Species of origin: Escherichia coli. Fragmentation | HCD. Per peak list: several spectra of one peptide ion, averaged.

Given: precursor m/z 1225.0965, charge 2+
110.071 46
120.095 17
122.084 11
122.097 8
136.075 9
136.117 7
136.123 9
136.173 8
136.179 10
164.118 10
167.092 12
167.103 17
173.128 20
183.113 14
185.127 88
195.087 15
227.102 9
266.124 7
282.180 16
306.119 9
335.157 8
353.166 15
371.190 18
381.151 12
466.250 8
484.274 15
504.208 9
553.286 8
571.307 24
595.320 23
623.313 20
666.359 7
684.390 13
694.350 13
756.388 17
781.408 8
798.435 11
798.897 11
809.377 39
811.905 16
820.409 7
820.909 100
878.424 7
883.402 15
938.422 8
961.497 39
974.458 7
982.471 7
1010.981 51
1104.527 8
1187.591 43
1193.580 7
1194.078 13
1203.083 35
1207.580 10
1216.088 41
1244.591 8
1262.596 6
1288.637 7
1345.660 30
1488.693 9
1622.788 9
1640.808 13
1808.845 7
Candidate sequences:
* VTVEGHADER[Label:13C(6)15N(4)]GTPEYNISLGER[Label:13C(6)15N(4)] (prob. 0.99)
PTMs: a heavy SILAC label on R10 and a heavy SILAC label on R22
Calculated mass: 2448.1784 Da
Share of listed intensity explained: 79%
Order not shown by the fragments: V1-E4, P13-E14, G20-E21
Fragment assignments:
110.071 46 imm(H)
120.095 17 none
122.084 11 none
122.097 8 none
136.075 9 imm(Y)
136.117 7 none
136.123 9 none
136.173 8 none
136.179 10 none
164.118 10 none
167.092 12 internal GH-28
167.103 17 none
173.128 20 a2
183.113 14 b2-18
185.127 88 y1
195.087 15 internal GH
227.102 9 internal PE
266.124 7 internal GHA
282.180 16 b3-18
306.119 9 none
335.157 8 none
353.166 15 none
371.190 18 y3
381.151 12 internal GHAD
466.250 8 none
484.274 15 y4
504.208 9 internal PEYN
553.286 8 none
571.307 24 y5
595.320 23 a6
623.313 20 b6
666.359 7 a7
684.390 13 y6
694.350 13 b7
756.388 17 y13^2
781.408 8 y7-17
798.435 11 y7
798.897 11 none
809.377 39 b8
811.905 16 y14-18^2
820.409 7 none
820.909 100 y14^2
878.424 7 y15^2
883.402 15 b16^2
938.422 8 b9
961.497 39 y8
974.458 7 b18-18^2
982.471 7 y17^2
1010.981 51 y18^2
1104.527 8 b10
1187.591 43 y10
1193.580 7 none
1194.078 13 none
1203.083 35 none
1207.580 10 none
1216.088 41 prec-18^2
1244.591 8 b12-18
1262.596 6 b12
1288.637 7 y11
1345.660 30 y12
1488.693 9 b14
1622.788 9 y14-18
1640.808 13 y14
1808.845 7 none